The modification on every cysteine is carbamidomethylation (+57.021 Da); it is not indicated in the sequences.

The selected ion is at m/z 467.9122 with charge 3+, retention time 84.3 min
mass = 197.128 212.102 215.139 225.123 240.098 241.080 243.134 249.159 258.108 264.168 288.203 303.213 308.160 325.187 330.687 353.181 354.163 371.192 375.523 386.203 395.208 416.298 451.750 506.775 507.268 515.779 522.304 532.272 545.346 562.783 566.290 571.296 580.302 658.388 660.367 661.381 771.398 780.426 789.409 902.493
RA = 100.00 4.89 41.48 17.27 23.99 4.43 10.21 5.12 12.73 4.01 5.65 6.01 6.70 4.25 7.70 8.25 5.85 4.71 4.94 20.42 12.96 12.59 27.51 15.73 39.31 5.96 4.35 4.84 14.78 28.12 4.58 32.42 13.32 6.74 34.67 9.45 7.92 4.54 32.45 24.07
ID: EIEQLEDELRK
Reliability: 0.99
Next best: none close
Mods: none | Protein: Uncharacterized protein aq_157 (aq_157, O66547) | Residues: 87-97 | Species: Aquifex aeolicus | Precursor neutral mass: 1400.715 Da | Order not shown by the fragments: E1-I2, R10-K11
Ion assignments: 215.139 = a2, 507.268 = y8-NH3++, 660.367 = y5, 789.409 = y6, 571.296 = y9-H2O++, 451.750 = y7++, 902.493 = y7, 240.098 = int EQ-H2O, 386.203 = y6-H2O++, 225.123 = b2-H2O, 506.775 = y8-H2O++, 545.346 = y4, 580.302 = y9++, 395.208 = y6++, 258.108 = int EQ, 416.298 = y3, 243.134 = b2, 353.181 = int IEQ-H2O, 771.398 = y6-H2O, 330.687 = y5++, 303.213 = y2, 515.779 = y8++, 354.163 = b3-H2O, 371.192 = int IEQ, 264.168 = y4-H2O++

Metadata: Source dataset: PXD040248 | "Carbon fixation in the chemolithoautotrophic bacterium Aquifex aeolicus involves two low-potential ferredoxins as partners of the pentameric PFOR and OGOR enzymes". organism=Aquifex aeolicus. Sample details: strain: VF5; material: cells; medium: SME mineral medium with thiosulfate under H2/CO2; time: late exponential phase; extract: total protein extract (5% SDS), S-Trap digestion. The digesting enzyme was trypsin. Spectra were acquired by HCD fragmentation; the instrument was Q Exactive.